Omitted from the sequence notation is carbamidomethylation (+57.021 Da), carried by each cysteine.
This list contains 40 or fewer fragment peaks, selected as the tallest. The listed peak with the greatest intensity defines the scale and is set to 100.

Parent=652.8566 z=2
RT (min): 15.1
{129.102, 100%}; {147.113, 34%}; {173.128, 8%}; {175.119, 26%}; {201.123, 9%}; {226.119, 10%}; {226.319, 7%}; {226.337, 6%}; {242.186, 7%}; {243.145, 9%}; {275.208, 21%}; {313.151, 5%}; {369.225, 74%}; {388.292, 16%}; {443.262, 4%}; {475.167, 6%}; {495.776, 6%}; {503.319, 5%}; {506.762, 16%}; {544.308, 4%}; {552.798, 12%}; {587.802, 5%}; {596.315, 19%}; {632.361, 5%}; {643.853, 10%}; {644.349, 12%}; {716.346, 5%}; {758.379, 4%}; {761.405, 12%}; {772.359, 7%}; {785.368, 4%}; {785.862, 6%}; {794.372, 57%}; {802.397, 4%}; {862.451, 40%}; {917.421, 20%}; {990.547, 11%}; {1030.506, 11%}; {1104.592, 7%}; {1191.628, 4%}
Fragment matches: 129.10 y1-18; 147.11 y1; 173.13 a2; 201.12 b2; 242.19 internal IK; 243.15 internal NK; 275.21 y2; 388.29 y3; 443.26 b4; 475.17 internal TEED; 495.78 y8(2+); 503.32 y4; 544.31 b5; 552.80 y9(2+); 587.80 y10-17(2+); 596.32 y10(2+); 632.36 y5; 643.85 precursor-18(2+); 644.35 precursor-17(2+); 761.41 y6; 785.37 b7-17; 802.40 b7; 862.45 y7; 917.42 b8; 990.55 y8; 1030.51 b9; 1104.59 y9; 1191.63 y10
ID: LSNKTEEDIKK
Chance of being right: 99%
Close rivals: none close
Modifications: none
Monoisotopic mass: 1303.6983 Da
Precursor mass error: +0.2 ppm
Protein match: Growth arrest-specific protein 7 (Gas7, O55148)
Position in protein: 307-317
Measured neutral mass: 1303.699 Da
Order taken from the database: none

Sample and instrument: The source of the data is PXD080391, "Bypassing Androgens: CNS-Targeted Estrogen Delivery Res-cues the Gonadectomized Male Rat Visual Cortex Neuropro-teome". Organism: Rattus norvegicus. Conditions of this sample: strain: Brown Norway; material: visual cortex. The proteins were cleaved with trypsin. Instrument | Orbitrap Exploris 480.